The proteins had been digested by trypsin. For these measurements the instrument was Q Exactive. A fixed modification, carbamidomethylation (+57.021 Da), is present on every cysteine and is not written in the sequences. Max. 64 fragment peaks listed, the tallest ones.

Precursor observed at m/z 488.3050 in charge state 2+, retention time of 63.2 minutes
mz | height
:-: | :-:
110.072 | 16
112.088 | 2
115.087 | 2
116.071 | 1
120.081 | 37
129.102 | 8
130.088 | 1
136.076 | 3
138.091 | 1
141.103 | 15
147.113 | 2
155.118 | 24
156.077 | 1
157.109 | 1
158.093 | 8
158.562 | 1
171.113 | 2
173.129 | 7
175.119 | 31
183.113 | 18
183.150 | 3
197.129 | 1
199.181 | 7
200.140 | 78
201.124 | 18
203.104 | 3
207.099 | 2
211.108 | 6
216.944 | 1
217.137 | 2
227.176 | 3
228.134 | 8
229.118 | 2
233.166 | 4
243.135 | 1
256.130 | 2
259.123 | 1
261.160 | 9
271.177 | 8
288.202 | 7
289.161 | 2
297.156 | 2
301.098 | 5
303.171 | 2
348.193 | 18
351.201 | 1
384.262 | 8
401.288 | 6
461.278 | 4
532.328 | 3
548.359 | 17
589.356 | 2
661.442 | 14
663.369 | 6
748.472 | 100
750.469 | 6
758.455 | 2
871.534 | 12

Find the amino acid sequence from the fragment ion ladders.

Neutral mass 974.595 Da (precursor m/z 488.3050, 2+).

Take water plus a proton (19.018) as the start and read the y series from the C-terminus:
y1 175.119: +156.101 = R
y2 288.202: +113.083 = L/I
y3 401.288: +113.086 = L/I
y4 548.359: +147.071 = F
y5 661.442: +113.083 = L/I
y6 748.472: +87.030 = S
Remaining mass between the last y ion and MH+: 227.13 = possibly A + R, or L/I + N, or Q + V

From these steps alone: [227.13]SLFLLR. I and L are not distinguished.

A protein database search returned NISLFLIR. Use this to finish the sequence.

227.13: NI, 227.127 by calculation
Its calculated mass is 974.591 Da, and the precursor gives 974.595.

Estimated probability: 99%
Fragment annotation: imm(R-NH3) 112.088 | imm(F) 120.081 | y1-H2O 157.109 | y1-NH3 158.093 | int(IS-CO) 173.129 | y1 175.119 | int(IS-H2O) 183.113 | int(LI-CO) 199.181 | a2 200.140 | int(IS) 201.124 | b2-NH3 211.108 | int(LI) 227.176 | b2 228.134 | int(LF-CO) 233.166 | int(LF) 261.160 | y2-NH3 271.177 | y2 288.202 | b3-H2O 297.156 | int(SLF) 348.193 | y3-NH3 384.262 | y3 401.288 | int(ISLF) 461.278 | y4 548.359 | y5 661.442 | y6 748.472